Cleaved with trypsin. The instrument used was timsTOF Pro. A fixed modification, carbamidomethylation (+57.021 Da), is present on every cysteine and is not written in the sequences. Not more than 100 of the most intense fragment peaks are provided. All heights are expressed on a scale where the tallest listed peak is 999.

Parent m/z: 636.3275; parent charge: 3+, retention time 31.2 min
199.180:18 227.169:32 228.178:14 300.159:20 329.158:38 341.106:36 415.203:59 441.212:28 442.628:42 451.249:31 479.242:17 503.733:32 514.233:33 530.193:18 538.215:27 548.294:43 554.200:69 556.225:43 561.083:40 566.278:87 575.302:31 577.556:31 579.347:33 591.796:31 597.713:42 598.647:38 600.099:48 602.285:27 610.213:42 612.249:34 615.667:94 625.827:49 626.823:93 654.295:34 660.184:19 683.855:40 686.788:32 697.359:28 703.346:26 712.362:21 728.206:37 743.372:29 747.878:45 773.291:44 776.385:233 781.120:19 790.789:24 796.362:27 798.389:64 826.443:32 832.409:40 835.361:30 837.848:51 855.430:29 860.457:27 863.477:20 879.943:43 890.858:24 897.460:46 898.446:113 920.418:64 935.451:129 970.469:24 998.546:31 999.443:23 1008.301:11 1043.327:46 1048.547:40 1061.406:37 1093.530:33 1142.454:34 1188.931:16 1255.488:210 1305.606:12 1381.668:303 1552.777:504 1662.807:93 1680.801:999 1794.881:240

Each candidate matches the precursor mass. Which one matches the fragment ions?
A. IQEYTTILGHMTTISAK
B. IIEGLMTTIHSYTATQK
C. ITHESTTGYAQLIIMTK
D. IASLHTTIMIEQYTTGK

Choose B, IIEGLMTTIHSYTATQK.

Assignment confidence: firm
Labelled peaks: 199.180 [a2], 548.294 [y5], 566.278 [y10-H2O 2+], 575.302 [y10 2+], 625.827 [y11 2+], 747.878 [y13 2+], 776.385 [y14 2+], 798.389 [y7], 832.409 [y15-NH3 2+], 897.460 [y16 2+], 935.451 [y8], 1048.547 [y9], 1381.668 [y12], 1662.807 [y15-H2O], 1680.801 [y15]